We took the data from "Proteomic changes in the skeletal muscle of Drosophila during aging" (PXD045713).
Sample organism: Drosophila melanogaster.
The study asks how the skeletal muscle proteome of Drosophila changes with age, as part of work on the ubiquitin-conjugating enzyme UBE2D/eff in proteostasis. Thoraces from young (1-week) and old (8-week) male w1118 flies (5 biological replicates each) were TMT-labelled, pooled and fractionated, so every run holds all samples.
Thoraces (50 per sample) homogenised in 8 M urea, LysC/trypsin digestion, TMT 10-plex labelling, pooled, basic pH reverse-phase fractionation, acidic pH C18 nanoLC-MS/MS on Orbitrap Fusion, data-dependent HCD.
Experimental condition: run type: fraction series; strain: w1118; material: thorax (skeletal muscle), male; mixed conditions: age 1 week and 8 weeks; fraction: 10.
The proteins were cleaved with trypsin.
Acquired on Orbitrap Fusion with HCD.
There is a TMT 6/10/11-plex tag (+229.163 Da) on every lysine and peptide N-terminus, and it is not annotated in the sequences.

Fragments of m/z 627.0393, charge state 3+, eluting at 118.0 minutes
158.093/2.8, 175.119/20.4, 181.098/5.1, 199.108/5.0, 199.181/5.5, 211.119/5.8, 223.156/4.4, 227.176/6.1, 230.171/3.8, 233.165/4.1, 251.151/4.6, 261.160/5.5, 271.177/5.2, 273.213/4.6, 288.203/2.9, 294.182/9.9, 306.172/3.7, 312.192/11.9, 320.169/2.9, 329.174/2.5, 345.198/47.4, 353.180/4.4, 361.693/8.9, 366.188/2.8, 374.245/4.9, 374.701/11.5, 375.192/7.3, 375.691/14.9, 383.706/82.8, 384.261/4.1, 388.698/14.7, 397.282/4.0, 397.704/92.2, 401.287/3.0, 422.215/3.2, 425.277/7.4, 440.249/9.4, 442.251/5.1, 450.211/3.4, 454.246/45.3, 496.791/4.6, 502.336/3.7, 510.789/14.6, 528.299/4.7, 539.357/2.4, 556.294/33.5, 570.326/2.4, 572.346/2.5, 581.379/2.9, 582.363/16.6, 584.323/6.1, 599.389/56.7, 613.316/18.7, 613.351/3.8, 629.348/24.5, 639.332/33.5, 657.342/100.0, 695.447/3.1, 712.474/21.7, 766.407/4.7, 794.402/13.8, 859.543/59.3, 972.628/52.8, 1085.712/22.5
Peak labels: {"y1 +R": 175.12, "y2 +L": 288.20, "y3 +L": 401.29, "y4 +T": 502.34, "y5 +P": 599.39, "y6 +L": 712.47, "y7 +F": 859.54, "y8 +I": 972.63, "y9 +L": 1085.71, "b1 +D": 345.20, "b2 +P": 442.25, "b3 +N": 556.29, "b4 +T": 657.34, "b5 +H": 794.40, "b5^2+": 397.70, "b6^2+ +L": 454.25, "b7^2+ +I": 510.79, "b8^2+ +F": 584.32, "y1-17": 158.09, "y2-17": 271.18, "y3-17": 384.26, "y5-18": 581.38, "y5-17": 582.36, "y6-17": 695.45, "b4-18": 639.33, "b5-18^2+": 388.70, "a3": 528.30, "a4": 629.35, "a5": 766.41, "internal PT-18": 181.10, "internal PT": 199.11, "internal LI-28": 199.18, "internal HL-28": 223.16, "internal LI": 227.18, "internal IF-28": 233.17, "internal HL": 251.15, "internal IF": 261.16, "internal LPT-18": 294.18, "internal LPT": 312.19, "internal LIF": 374.25, "internal LPTL": 425.28, "internal PNTH": 450.21, "cleaved tag": 230.17}
Candidate: DPNTHLIFLPTLLR
How sure: firm, 99%
Modifications: only the fixed ones | Elemental formula: C85[13C]4H144N21[15N]O22 | Monoisotopic mass: 1878.0930 Da | Precursor mass error: +1.6 ppm | Bonds covered: 13 of 13 | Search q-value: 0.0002 | Source protein: Thioredoxin domain-containing protein 17 (cl, Q9VMQ9) | Organism: Drosophila melanogaster | Residues whose order the peaks leave open: none